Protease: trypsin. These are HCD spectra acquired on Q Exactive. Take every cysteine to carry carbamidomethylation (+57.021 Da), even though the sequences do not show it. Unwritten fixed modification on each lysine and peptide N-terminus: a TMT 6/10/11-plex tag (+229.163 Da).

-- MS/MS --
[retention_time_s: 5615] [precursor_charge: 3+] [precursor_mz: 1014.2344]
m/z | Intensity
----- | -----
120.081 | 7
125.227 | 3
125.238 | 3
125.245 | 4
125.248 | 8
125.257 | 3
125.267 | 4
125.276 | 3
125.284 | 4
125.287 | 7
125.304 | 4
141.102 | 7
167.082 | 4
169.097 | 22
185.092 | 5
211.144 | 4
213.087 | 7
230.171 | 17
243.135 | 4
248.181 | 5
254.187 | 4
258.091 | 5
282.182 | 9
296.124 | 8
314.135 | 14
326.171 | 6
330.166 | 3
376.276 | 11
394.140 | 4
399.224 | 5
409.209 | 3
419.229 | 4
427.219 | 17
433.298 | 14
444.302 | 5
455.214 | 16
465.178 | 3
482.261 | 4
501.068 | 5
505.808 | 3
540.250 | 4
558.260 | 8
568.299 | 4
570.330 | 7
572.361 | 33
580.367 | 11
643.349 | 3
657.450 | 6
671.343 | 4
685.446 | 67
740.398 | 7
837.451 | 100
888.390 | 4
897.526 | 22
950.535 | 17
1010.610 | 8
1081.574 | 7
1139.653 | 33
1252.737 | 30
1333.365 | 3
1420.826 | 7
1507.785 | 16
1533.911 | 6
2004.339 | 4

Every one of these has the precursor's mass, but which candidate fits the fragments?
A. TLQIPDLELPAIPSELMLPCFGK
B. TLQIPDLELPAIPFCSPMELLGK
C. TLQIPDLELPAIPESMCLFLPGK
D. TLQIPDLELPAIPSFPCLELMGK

Option A.

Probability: 0.99
Labelled peaks: 376.276 y1 +K, 433.298 y2 +G, 580.367 y3 +F, 740.398 y4 +C, 837.451 y5 +P, 419.229 y5^2+, 950.535 y6 +L, 1081.574 y7 +M, 1507.785 y11, 444.302 b2 +TL, 572.361 b3 +Q, 685.446 b4 +I, 897.526 b6 +PD, 1010.610 b7 +L, 1139.653 b8 +E, 1252.737 b9 +L, 1420.826 b11 +PA, 1533.911 b12 +I, 657.450 a4, 141.102 int PA-CO, 167.082 int PS-H2O, 169.097 int PA, 185.092 int PS, 211.144 int IP, 213.087 int PD, 243.135 int LE, 258.091 int PC, 282.182 int LPA, 296.124 int PSE-H2O, 314.135 int PSE, 326.171 int IPD, 330.166 int SEL, 427.219 int IPSE, 455.214 int PDLE, 558.260 int PSELM, 568.299 int PDLEL, 671.343 int PSELML, 120.081 immonium F, 230.171 tag ion